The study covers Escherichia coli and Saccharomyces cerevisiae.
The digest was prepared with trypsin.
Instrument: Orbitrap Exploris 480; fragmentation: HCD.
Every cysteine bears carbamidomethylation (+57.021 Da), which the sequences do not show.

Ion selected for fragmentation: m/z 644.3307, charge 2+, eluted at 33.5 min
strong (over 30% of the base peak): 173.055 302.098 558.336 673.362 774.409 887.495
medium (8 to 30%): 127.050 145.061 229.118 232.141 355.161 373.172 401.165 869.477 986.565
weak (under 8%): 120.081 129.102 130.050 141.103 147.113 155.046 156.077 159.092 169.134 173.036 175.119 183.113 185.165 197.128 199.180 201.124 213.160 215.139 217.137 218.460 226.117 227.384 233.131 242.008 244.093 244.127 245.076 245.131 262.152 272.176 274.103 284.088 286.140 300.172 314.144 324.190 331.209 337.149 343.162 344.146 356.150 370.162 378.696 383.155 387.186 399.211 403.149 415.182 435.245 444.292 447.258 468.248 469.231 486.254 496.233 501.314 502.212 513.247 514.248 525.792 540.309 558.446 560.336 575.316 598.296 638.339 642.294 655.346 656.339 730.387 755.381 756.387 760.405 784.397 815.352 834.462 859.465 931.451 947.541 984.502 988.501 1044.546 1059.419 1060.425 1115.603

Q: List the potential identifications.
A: GDEVLTN[Deamidated]GGLVGR (near certain)

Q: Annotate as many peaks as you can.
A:
m/z 175.119: y1
m/z 232.141: y2
m/z 331.209: y3
m/z 444.292: y4
m/z 501.314: y5
m/z 558.336: y6
m/z 673.362: y7
m/z 774.409: y8
m/z 887.495: y9
m/z 986.565: y10
m/z 1115.603: y11
m/z 173.055: b2
m/z 302.098: b3
m/z 401.165: b4
m/z 514.248: b5
m/z 656.339: y7-NH3
m/z 869.477: y9-H2O
m/z 435.245: y9-H2O²⁺
m/z 155.046: b2-H2O
m/z 284.088: b3-H2O
m/z 383.155: b4-H2O
m/z 145.061: a2
m/z 274.103: a3
m/z 373.172: a4
m/z 486.254: a5
m/z 185.165: internal VL-CO
m/z 197.128: internal LT-H2O
m/z 201.124: internal EV-CO
m/z 213.160: internal VL
m/z 215.139: internal LT
m/z 229.118: internal EV
m/z 245.076: internal DE
m/z 343.162: internal N[Deamidated]GGL
m/z 344.146: internal DEV
m/z 387.186: internal LTN[Deamidated]G

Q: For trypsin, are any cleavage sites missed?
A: Count: 0.

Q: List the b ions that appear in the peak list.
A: b2, b3, b4 and b5.

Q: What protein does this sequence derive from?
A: Sec translocon accessory complex subunit YajC (yajC, P0ADZ9, Escherichia coli), residues 59 to 71.